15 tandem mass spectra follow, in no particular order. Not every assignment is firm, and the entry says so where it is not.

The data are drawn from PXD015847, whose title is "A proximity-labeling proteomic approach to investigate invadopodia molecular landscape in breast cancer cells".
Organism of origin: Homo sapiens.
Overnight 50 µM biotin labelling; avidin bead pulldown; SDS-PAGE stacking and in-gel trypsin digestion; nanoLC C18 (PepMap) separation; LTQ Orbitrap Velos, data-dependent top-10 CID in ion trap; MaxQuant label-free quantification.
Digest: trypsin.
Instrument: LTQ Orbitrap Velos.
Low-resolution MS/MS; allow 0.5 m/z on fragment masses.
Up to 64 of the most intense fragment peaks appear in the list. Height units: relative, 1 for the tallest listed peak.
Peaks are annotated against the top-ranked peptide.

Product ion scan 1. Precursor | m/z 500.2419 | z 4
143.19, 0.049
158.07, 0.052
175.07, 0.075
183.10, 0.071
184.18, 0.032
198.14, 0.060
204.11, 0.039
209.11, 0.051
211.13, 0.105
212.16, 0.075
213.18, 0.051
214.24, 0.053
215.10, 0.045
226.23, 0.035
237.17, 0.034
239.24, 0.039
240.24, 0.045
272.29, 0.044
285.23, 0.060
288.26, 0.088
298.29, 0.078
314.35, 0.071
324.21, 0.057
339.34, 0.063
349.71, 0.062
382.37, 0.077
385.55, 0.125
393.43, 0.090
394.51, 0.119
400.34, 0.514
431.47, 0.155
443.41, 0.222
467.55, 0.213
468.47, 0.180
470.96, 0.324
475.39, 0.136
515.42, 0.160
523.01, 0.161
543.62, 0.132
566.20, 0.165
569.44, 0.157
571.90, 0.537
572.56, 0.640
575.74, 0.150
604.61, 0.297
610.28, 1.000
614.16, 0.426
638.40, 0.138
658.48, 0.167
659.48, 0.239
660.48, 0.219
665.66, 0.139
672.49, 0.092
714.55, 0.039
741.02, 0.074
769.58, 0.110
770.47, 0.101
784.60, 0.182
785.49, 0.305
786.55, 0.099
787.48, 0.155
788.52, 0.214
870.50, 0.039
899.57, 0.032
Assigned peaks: no assignments
Peptide: unidentified

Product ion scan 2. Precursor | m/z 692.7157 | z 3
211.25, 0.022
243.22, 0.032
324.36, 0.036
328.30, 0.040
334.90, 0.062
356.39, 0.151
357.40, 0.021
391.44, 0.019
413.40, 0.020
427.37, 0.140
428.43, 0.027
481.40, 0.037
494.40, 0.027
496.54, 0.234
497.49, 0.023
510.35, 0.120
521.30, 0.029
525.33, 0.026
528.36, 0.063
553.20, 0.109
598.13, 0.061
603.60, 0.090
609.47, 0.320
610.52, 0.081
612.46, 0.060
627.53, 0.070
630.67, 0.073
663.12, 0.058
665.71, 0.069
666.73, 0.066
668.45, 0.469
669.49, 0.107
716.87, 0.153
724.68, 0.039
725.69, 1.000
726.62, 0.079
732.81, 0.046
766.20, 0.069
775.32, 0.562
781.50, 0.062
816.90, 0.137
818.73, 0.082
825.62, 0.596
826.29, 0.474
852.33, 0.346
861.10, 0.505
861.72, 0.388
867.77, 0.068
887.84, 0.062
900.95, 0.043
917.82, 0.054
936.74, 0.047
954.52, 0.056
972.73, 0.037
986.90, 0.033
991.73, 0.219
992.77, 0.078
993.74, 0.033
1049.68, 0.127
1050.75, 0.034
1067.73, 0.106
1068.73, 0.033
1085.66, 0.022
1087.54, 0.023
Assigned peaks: 413.40 y3 +THR; 668.45 y6 +PAS; 781.50 y7 +L; 991.73 y9 +PL; 496.54 y9(2+); 553.20 y10(2+) +I; 603.60 y11(2+) +T; 725.69 y13(2+) +DE; 775.32 y14(2+) +V; 825.62 y15(2+) +T; 861.10 y16(2+) +A; 917.82 y17(2+) +L; 243.22 b2 +(fo)-TL; 356.39 b3 +L; 427.37 b4 +A; 528.36 b5 +T; 627.53 b6 +V; 972.73 b9 +DET; 1085.66 b10 +I; 510.35 b5-H2O; 609.47 b6-H2O; 1067.73 b10-H2O; 328.30 a3; 716.87 y13-H2O(2+) or y13-NH3(2+); 816.90 y15-H2O(2+) or y15-NH3(2+); 357.40 b3+i; 428.43 b4+i; 610.52 b6-H2O+i; 669.49 y6+i; 992.77 y9+i; 1068.73 b10-H2O+i
Peptide: (fo)-TLLATVDETIPLLPASTHR [75%]; T(fo)LLATVDETIPLLPASTHR [15%]
The peaks do not settle the modification site.

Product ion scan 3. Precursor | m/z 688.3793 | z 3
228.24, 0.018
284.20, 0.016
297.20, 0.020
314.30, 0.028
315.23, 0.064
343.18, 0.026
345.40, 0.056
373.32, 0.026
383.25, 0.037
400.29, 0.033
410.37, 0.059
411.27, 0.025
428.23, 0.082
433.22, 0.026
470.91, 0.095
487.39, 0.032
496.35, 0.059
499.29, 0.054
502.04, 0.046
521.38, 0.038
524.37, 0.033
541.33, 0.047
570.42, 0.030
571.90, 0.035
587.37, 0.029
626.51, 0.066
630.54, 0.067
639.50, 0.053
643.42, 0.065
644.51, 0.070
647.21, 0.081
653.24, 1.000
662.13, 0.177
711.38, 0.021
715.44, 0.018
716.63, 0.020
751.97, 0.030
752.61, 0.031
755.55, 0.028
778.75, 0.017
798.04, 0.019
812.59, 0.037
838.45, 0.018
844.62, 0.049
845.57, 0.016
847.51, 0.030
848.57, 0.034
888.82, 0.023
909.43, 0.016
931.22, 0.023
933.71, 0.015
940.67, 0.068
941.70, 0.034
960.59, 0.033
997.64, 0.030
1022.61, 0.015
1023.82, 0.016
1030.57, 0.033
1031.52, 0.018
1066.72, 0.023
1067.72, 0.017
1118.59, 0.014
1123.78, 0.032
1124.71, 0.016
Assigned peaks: 587.37 y6; 940.67 y9 +PQQ; 470.91 y9(2+); 521.38 y10(2+) +T; 626.51 y12(2+) +PI; 662.13 y13(2+) +A; 428.23 b3 +(cam)-LKE; 812.59 b7; 1123.78 b10 +PIT; 314.30 y3-NH3; 570.42 y6-NH3; 653.24 y13-H2O(2+); 410.37 b3-H2O; 400.29 a3; 941.70 y9+i; 1124.71 b10+i
Peptide: (cam)-LKEQGQAPITPQQGQALAK [20%]; LKE(cam)QGQAPITPQQGQALAK [10%]
The peaks do not settle the modification site.

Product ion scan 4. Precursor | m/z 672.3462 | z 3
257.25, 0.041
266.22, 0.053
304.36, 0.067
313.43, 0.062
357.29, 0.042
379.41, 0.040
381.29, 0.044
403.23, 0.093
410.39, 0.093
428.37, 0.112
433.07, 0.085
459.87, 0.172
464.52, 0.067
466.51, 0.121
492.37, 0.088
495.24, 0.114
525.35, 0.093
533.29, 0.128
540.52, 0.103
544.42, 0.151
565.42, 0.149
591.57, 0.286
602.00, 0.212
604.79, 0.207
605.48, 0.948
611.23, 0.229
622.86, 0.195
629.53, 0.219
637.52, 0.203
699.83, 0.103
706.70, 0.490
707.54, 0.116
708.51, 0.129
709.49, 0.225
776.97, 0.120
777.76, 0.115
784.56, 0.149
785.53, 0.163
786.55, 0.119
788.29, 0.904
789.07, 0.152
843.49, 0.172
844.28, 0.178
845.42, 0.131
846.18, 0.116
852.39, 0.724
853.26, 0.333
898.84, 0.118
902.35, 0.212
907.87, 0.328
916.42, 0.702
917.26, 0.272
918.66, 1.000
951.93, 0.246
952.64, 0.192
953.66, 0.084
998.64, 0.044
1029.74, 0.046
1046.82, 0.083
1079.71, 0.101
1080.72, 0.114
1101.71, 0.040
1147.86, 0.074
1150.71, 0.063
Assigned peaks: 1080.72 y8; 591.57 y9(2+) +T; 706.70 y11(2+) +VM; 788.29 y12(2+) +Y; 852.39 y13(2+) +Q; 916.42 y14(2+) +Q; 611.23 y14(3+); 951.93 y15(2+) +A; 257.25 y2-H2O
Peptide: LAQQYVMTSLQQE(cam)YKK [30%]; LAQQYVMTSLQQEYK(cam)K [20%]
The peaks do not settle the modification site.

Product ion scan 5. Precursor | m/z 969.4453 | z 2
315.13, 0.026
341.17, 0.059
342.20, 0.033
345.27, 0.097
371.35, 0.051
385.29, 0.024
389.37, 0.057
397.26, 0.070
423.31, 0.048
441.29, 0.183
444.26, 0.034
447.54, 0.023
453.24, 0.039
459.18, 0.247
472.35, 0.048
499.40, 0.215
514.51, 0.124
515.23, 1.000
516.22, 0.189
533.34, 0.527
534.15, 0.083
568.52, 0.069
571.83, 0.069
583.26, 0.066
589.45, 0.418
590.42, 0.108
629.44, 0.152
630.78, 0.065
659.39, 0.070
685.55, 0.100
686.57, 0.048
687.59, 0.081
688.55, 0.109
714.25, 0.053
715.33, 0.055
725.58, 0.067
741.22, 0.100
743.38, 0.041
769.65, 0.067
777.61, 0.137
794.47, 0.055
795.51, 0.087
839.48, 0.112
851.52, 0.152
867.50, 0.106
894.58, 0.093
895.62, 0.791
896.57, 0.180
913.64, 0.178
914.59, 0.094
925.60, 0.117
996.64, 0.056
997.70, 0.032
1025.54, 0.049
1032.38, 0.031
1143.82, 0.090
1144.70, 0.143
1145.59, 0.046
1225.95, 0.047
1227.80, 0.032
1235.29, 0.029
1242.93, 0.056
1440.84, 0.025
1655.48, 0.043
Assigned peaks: 839.48 y6; 444.26 b4; 515.23 b5 +A; 913.64 b9; 1227.80 b12 +Q(deam)GQ; 685.55 b7-H2O; 895.62 b9-H2O; 516.22 b5+i; 914.59 b9+i
Peptide: ISKDAGMPIQ(deam)GQPC(cam)FC(cam)K [85%]
Monoisotopic mass: 1936.8845 Da; Share of listed intensity explained: 33%

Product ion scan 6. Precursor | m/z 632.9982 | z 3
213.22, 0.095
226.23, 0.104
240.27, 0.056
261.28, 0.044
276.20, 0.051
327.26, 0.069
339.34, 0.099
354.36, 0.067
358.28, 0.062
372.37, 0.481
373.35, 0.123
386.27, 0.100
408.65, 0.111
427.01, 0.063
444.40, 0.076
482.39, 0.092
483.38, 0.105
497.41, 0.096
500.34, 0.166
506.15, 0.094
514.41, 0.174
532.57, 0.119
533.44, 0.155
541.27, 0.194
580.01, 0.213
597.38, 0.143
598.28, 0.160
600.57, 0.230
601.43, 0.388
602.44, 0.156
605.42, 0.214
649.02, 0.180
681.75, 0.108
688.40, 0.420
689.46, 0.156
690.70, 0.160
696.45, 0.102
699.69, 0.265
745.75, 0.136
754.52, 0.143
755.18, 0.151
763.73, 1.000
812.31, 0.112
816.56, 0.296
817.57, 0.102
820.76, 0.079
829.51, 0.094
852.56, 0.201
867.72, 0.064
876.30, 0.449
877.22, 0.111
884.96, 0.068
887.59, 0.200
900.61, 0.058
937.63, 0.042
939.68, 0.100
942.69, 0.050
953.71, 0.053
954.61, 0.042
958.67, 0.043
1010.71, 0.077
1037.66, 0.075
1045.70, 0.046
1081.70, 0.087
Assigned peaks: 852.56 y8; 427.01 y8(2+); 953.71 y9 +T; 1081.70 y11 +GA; 541.27 y11(2+); 598.28 y12(2+) +L; 820.76 y16(2+); 884.96 y17(2+) +E; 816.56 b7; 408.65 b7(2+); 1045.70 b10 +GAT; 876.30 b17(2+); 240.27 b2-H2O; 514.41 b10-H2O(2+); 500.34 y5-NH3 or b4-H2O; 690.70 y14(2+) or b13(2+); 755.18 y15(2+) or b14(2+); 817.57 b7+i
Peptide: KEMEKGLGATTHPT(fo)AAVK [40%]; KEMEKGLGATT(fo)HPTAAVK [40%]
The peaks do not settle the modification site.

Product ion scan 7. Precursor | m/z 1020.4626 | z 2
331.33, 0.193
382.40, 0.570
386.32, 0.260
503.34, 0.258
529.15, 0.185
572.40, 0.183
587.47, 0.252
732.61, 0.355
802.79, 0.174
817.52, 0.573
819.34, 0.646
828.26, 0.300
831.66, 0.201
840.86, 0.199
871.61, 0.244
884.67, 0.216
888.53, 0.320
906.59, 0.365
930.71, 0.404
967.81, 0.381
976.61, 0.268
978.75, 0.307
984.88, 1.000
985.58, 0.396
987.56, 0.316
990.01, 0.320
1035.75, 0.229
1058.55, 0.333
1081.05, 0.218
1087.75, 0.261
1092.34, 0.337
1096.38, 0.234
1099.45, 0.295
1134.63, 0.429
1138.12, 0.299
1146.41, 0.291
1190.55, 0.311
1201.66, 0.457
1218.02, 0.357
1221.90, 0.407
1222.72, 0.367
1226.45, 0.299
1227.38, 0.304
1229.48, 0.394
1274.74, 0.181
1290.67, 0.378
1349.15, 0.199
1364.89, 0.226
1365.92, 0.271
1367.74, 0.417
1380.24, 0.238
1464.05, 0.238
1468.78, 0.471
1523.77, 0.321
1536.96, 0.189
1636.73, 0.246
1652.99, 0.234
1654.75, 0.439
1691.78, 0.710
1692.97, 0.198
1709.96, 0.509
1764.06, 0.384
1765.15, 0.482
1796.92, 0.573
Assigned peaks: 331.33 y3 +SPK; 732.61 y6 +NTW; 819.34 y7 +S; 906.59 y8 +S; 1092.34 y10 +DA; 1367.74 y12 +C(cam)D; 1468.78 y13 +T; 1654.75 y14 +W; 828.26 y14(2+); 884.67 y15(2+) +I; 386.32 b3 +(+26)-VFI; 572.40 b4 +W; 1134.63 b9; 1221.90 b10 +S; 1523.77 b13 +SNT; 1709.96 b14 +W; 1796.92 b15 +S; 1636.73 y14-H2O; 930.71 b7-H2O; 1290.67 b11-H2O; 1691.78 b14-H2O; 1222.72 b10+i; 1692.97 b14-H2O+i
Peptide: (+26)-VFIWTC(cam)DDASSNTWSPK [90%]
Monoisotopic mass: 2038.9095 Da; Share of listed intensity explained: 40%

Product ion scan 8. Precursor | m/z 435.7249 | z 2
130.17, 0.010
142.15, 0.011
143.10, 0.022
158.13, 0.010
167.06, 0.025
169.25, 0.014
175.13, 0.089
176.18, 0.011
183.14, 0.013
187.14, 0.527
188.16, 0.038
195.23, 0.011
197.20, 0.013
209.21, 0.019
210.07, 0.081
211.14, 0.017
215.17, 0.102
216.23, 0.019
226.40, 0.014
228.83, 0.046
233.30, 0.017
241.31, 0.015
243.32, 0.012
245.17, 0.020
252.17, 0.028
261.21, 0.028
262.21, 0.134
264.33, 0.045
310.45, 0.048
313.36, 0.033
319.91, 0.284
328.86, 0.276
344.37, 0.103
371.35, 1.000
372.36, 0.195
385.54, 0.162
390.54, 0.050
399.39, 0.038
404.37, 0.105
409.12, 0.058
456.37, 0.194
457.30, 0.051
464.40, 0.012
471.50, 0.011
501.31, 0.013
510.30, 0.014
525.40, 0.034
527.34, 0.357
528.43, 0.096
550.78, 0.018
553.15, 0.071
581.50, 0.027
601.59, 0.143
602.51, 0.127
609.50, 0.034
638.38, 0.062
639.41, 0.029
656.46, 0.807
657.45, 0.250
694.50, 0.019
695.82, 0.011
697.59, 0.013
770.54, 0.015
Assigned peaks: 175.13 y1 +R; 262.21 y2 +S; 456.37 y3 +H(cam); 527.34 y4 +A; 264.33 y4(2+); 656.46 y5 +E; 328.86 y5(2+); 385.54 y6(2+) +I; 215.17 b2 +TI; 344.37 b3 +E; 609.50 b5 +AH(cam); 245.17 y2-NH3; 638.38 y5-H2O; 319.91 y5-H2O(2+); 187.14 a2; 457.30 y3+i; 528.43 y4+i; 657.45 y5+i
Peptide: TIEAH(cam)SR [75%]

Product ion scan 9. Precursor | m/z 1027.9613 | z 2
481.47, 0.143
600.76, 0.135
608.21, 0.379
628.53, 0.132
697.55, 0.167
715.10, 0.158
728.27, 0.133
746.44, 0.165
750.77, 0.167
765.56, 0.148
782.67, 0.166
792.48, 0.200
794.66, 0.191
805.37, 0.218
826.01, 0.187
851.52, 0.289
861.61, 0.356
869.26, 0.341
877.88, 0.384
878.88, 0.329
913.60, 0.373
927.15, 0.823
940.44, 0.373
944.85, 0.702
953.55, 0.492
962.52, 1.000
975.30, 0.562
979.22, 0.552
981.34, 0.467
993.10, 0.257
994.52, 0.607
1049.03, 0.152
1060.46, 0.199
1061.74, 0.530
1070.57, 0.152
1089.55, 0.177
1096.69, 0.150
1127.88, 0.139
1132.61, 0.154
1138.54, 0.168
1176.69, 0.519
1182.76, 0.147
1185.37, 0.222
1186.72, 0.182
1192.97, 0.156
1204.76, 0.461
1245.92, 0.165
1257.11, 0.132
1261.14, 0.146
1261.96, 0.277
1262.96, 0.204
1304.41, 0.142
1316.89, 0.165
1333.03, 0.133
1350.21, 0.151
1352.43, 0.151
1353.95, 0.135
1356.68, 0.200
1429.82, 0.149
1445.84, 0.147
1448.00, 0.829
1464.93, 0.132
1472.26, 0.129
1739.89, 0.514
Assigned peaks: 794.66 y7; 851.52 y8 +G; 1061.74 y10 +PL; 1176.69 y11 +D; 1448.00 y14 +PSS; 608.21 b7; 792.48 b9 +PS; 994.52 b11 +SD; 1204.76 b13 +PL; 1739.89 b18; 1429.82 y14-H2O; 1464.93 y15-H3PO4; 1186.72 b13-H2O; 979.22 p-H3PO4(2+)
Peptide: SSSSSGDPSSDPLGS(ph)PTLLAL [90%]
Monoisotopic mass: 2053.9093 Da; Share of listed intensity explained: 31%

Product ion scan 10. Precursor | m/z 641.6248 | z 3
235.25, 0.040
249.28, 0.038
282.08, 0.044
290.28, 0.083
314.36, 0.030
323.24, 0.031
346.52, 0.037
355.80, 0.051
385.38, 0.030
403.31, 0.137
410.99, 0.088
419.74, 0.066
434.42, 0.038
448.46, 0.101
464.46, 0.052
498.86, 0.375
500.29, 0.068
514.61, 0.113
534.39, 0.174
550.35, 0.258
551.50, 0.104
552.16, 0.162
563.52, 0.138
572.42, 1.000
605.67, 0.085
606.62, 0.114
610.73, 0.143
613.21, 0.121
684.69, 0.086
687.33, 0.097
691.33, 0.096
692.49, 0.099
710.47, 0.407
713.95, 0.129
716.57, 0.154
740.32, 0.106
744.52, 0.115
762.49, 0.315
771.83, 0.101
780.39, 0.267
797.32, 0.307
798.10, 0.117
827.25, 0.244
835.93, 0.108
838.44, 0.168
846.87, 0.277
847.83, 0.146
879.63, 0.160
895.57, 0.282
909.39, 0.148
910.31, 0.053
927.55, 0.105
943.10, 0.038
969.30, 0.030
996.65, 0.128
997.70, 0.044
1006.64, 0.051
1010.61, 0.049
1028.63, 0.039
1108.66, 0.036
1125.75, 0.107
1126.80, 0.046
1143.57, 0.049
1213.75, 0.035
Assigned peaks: 290.28 y2 +DR; 403.31 y3 +I; 550.35 y4 +F; 710.47 y5 +C(cam); 355.80 y5(2+); 838.44 y6 +Q; 419.74 y6(2+); 895.57 y7 +G; 448.46 y7(2+); 996.65 y8 +T; 498.86 y8(2+); 1143.57 y9 +F; 572.42 y9(2+); 235.25 b2 +FS; 552.16 b5 +EST; 927.55 b8 +T(fo)VF; 464.46 b8(2+); 1028.63 b9 +T; 1213.75 b11 +GQ; 687.33 b12(2+) +C(cam); 385.38 y3-H2O; 563.52 y9-H2O(2+); 879.63 y15-H2O(2+); 762.49 b7-H2O; 909.39 b8-H2O; 1010.61 b9-H2O; 534.39 b10-H2O(2+) or b5-H2O; 780.39 b7 or y13(2+); 551.50 y4+i; 910.31 b8-H2O+i; 997.70 y8+i
Peptide: FSESTT(fo)VFTGQC(cam)FIDR [55%]; FSES(fo)TTVFTGQC(cam)FIDR [10%]; FSEST(fo)TVFTGQC(cam)FIDR [10%]; (fo)-FSESTTVFTGQC(cam)FIDR [5%]
The peaks do not settle the modification site.

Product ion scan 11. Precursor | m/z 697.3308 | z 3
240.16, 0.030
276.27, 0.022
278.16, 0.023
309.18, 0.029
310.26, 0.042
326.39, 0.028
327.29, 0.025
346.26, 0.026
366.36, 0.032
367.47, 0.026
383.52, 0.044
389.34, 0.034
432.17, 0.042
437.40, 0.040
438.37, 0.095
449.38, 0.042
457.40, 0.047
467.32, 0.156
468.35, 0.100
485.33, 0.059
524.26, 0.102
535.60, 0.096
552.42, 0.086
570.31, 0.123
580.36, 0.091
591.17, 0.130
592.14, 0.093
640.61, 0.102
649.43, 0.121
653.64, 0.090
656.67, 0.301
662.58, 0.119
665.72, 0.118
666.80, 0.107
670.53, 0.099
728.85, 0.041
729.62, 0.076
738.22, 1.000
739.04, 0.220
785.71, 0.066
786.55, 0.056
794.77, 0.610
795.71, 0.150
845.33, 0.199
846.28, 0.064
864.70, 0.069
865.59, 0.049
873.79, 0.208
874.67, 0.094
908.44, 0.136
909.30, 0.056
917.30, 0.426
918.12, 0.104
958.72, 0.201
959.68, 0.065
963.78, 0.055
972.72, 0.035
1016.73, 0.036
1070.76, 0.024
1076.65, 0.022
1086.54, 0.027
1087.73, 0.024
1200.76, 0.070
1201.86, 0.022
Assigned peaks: 276.27 y2 +EK; 467.32 y7(2+); 535.60 y8(2+) +H; 656.67 y10(2+) +LQ; 738.22 y11(2+) +Y; 794.77 y12(2+) +I; 873.79 y14(2+) +GT; 917.30 y15(2+) +S; 240.16 b2-H2O; 570.31 b10-H2O(2+); 845.33 y6-NH3 or y13(2+)
Peptide: EQSGTIYLQHADEE(cam)REK [20%]; EQSGTIYLQHADE(cam)EREK [20%]; EQSGTIYLQHAD(cam)EEREK [15%]; EQSGTIYLQH(cam)ADEEREK [10%]
The peaks do not settle the modification site.

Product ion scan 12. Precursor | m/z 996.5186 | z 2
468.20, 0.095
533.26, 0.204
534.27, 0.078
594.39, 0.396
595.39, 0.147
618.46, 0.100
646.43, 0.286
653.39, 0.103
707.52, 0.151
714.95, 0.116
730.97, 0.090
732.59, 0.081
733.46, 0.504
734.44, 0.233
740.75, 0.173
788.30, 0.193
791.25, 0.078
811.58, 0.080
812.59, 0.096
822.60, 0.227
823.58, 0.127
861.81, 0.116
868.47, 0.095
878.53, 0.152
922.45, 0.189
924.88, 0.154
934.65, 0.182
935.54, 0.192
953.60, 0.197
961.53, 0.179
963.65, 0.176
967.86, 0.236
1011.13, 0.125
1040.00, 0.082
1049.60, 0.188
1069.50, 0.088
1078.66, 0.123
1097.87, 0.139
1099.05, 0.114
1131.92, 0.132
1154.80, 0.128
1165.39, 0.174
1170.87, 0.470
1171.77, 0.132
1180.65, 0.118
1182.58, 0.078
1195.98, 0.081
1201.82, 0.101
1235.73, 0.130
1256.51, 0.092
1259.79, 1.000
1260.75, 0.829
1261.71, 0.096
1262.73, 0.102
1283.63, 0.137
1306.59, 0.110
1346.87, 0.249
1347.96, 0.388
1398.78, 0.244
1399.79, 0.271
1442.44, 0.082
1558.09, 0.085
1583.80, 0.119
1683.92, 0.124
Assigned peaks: 594.39 y5; 707.52 y6 +I; 822.60 y7 +D; 935.54 y8 +L; 1049.60 y9 +N; 1259.79 y11 +PL; 1346.87 y12 +S; 788.30 y14(2+) +DL; 861.81 y15(2+) +F; 533.26 b4; 646.43 b5 +L; 733.46 b6 +S; 1170.87 b10; 1398.78 b12 +DI; 1583.80 b14 +GQ; 618.46 a5; 534.27 b4+i; 595.39 y5+i; 734.44 b6+i; 823.58 y7+i; 1171.77 b10+i; 1260.75 y11+i
Peptide: (fo)-LEFDLSPLNLDIGQVYK [90%]
Monoisotopic mass: 1991.0252 Da; Share of listed intensity explained: 53%

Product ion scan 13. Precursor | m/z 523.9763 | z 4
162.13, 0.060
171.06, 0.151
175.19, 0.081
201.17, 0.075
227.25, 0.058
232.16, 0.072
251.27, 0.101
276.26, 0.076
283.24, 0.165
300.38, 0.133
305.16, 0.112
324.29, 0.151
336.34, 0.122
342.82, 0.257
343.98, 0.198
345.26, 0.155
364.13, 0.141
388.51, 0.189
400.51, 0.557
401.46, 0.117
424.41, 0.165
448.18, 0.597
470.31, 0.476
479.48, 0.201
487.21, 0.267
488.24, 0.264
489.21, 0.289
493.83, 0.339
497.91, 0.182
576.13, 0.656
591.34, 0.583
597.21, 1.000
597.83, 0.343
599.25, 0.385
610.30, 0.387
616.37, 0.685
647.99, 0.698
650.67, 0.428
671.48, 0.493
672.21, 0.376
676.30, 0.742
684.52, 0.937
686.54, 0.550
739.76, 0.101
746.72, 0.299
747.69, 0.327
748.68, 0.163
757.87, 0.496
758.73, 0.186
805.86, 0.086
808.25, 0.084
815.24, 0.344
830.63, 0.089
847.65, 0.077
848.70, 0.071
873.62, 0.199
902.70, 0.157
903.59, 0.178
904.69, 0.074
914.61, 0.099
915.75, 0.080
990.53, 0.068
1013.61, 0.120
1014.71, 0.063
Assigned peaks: 470.31 y3 +WHK; 599.25 y4 +E; 300.38 y4(2+); 686.54 y5 +S; 400.51 y6(2+) +I; 914.61 y7 +D; 1013.61 y8 +V; 576.13 y9(2+) +H; 676.30 y11(2+) +SL; 757.87 y12(2+) +Y; 815.24 y13(2+) +D; 597.21 y14(3+) +C(cam); 650.67 y15(3+) +C(cam); 305.16 b2 +(cam)-SC(cam); 647.99 b10(2+); 747.69 b12(2+) +IS; 1014.71 y8+i
Peptide: (cam)-SC(cam)C(cam)DYSLHVDISEWHK [50%]; SC(cam)C(cam)D(cam)YSLHVDISEWHK [30%]
The peaks do not settle the modification site.

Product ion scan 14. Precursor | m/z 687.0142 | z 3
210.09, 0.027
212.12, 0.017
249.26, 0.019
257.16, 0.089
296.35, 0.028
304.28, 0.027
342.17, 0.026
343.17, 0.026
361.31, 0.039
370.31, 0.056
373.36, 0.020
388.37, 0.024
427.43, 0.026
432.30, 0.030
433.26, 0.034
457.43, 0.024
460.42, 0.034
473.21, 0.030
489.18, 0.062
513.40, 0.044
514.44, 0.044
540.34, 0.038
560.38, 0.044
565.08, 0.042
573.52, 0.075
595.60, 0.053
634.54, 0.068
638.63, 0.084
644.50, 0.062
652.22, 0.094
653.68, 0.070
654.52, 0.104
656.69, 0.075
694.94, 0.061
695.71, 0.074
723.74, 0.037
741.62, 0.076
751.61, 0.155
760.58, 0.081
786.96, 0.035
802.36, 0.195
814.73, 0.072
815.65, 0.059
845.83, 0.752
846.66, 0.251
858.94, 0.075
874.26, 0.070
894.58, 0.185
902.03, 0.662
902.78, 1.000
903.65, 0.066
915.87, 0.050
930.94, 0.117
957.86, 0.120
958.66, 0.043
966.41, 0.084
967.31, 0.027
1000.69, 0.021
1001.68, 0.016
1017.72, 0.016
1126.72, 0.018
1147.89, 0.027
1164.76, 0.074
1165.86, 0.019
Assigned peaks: 304.28 y2 +ER; 433.26 y3 +E; 760.58 y6 +AQQ; 694.94 y11(2+); 751.61 y12(2+) +I; 802.36 y13(2+) +T; 845.83 y14(2+) +S; 902.03 y15(2+) +L; 966.41 y16(2+) +Q; 257.16 b2 +(cam)-AQ; 370.31 b3 +L; 540.34 b5-H2O; 654.52 b6-NH3; 342.17 a3; 638.63 y10(2+) or y16-H2O(3+)
Peptide: (cam)-AQLSTILEEEKAQQEER [85%]
Monoisotopic mass: 2058.0229 Da; Share of listed intensity explained: 40%

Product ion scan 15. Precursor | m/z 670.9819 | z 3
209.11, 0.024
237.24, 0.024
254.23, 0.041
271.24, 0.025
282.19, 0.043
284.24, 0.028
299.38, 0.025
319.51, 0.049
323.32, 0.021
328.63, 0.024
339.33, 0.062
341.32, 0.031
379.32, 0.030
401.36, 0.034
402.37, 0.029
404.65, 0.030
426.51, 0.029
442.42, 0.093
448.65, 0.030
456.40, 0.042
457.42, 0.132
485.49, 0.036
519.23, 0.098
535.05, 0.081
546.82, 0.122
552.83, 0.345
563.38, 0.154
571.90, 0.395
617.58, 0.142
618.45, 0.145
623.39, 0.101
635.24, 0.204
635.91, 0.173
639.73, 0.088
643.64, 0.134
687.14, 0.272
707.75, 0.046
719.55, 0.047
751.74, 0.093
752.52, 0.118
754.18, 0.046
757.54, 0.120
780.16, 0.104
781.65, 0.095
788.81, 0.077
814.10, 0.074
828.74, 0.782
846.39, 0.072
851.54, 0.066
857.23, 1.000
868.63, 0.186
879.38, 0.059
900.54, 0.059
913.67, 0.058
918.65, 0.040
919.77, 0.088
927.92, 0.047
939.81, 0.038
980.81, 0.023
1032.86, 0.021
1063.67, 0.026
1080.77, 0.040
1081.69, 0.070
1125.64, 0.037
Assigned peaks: 519.23 y5; 757.54 y7 +TH; 379.32 y7(2+); 457.42 y9(2+) +GV; 1125.64 y11 +PD; 563.38 y11(2+); 643.64 y12(2+) +C(cam); 687.14 y13(2+) +S; 751.74 y14(2+) +E; 780.16 y15(2+) +G; 828.74 y16(2+) +P; 552.83 y16(3+); 857.23 y17(2+) +G; 571.90 y17(3+); 299.38 b2 +(cam)-QI; 339.33 b3-NH3; 781.65 b15-H2O(2+); 271.24 a2
Peptide: (cam)-QIGPGESC(cam)PDGVTHSISGR [65%]